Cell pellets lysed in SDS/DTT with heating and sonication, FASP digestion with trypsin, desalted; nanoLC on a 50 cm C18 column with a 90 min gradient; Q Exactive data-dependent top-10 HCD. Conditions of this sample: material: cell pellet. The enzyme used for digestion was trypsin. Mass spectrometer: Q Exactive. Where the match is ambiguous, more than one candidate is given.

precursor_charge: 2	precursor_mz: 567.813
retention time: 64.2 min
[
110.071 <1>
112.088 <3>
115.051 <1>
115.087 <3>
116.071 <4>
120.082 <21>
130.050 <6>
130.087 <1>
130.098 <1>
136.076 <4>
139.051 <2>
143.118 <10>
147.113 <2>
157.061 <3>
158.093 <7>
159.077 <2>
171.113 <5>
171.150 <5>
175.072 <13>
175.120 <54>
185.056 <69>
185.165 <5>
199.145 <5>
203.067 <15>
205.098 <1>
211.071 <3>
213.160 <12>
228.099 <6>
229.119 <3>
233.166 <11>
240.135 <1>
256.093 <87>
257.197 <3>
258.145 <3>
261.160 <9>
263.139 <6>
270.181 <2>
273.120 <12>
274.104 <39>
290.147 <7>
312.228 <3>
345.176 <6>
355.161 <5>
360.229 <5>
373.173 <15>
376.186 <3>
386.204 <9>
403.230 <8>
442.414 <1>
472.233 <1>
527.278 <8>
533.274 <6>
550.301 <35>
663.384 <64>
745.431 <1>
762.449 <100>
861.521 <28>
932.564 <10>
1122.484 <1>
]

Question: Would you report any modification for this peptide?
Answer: None to report.

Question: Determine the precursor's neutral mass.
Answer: 1133.611 Da = 2 × (m/z − 1.00728).

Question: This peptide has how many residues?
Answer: Length: 10 residues.

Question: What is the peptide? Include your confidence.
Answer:
1) DSAVVLFLDR [almost certain, 99%]

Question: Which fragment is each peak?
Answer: y1 = 175.120 | y2 = 290.147 | y3 = 403.230 | y4 = 550.301 | y5 = 663.384 | y6 = 762.449 | y7 = 861.521 | y8 = 932.564 | b2 = 203.067 | b3 = 274.104 | b4 = 373.173 | y1-NH3 = 158.093 | y2-NH3 = 273.120 | y3-NH3 = 386.204 | y4-NH3 = 533.274 | y6-NH3 = 745.431 | b2-H2O = 185.056 | b3-H2O = 256.093 | b4-H2O = 355.161 | a2 = 175.072 | a4 = 345.176 | int. AV-CO = 143.118 | int. SA = 159.077 | int. AV = 171.113 | int. VV-CO = 171.150 | int. VL-CO = 185.165 | int. VV = 199.145 | int. VL = 213.160 | int. LD = 229.119 | int. LF-CO = 233.166 | int. SAV-H2O = 240.135 | int. SAV = 258.145 | int. LF = 261.160 | int. AVV = 270.181 | int. VVL = 312.228 | int. VLF = 360.229 | int. FLD = 376.186 | Imm-R-NH3 = 112.088 | Imm-F = 120.082

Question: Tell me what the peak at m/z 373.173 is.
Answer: m/z 373.173 is labelled b4, which refers to the first 4 residues (DSAV), charge 1+.

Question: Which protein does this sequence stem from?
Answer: RNA methyltransferase (FUT82_13340, A0A0B7GWY4, Treponema phagedenis), residues 98 to 107.

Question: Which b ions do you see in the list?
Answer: b2, b3 and b4.

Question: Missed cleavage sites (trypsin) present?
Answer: No missed cleavages.